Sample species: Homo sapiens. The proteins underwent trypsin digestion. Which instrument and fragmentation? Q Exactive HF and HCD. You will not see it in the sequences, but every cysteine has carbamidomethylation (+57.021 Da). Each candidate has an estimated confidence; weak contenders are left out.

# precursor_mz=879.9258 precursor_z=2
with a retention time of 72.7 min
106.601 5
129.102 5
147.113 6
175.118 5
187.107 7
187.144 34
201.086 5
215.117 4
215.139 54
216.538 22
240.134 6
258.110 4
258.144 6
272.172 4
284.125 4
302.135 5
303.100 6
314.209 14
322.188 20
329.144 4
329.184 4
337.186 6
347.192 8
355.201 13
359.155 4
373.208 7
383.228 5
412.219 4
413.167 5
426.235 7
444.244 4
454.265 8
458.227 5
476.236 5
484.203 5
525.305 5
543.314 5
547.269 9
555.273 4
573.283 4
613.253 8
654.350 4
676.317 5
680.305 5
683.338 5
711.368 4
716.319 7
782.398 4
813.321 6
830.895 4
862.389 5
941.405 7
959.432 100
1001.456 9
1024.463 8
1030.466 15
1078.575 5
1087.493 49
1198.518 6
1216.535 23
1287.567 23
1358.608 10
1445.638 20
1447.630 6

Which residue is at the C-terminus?
Lysine, i.e. K.

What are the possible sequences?
TLVSAAEGAPGEEAEAEK
Conf.: 0.99

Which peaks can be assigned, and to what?
147.113 [y_1] | 347.192 [y_3] | 476.236 [y_4] | 547.269 [y_5] | 676.317 [y_6] | 959.432 [y_9] | 1030.466 [y_10] | 1087.493 [y_11] | 1216.535 [y_12] | 1287.567 [y_13] | 1358.608 [y_14] | 1445.638 [y_15] | 215.139 [b_2] | 314.209 [b_3] | 543.314 [b_6] | 129.102 [y_1-H2O] | 258.144 [y_2-H2O] | 329.184 [y_3-H2O] | 458.227 [y_4-H2O] | 1198.518 [y_12-H2O] | 383.228 [b_4-H2O] | 454.265 [b_5-H2O] | 525.305 [b_6-H2O] | 654.350 [b_7-H2O] | 711.368 [b_8-H2O] | 782.398 [b_9-H2O] | 187.144 [a_2] | 187.107 [internal VS] | 201.086 [internal AE] | 258.110 [internal AEG] | 284.125 [internal PGE] | 329.144 [internal AAEG] | 359.155 [internal SAAE] | 413.167 [internal PGEE] | 484.203 [internal PGEEA]

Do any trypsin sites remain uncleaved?
No site was missed.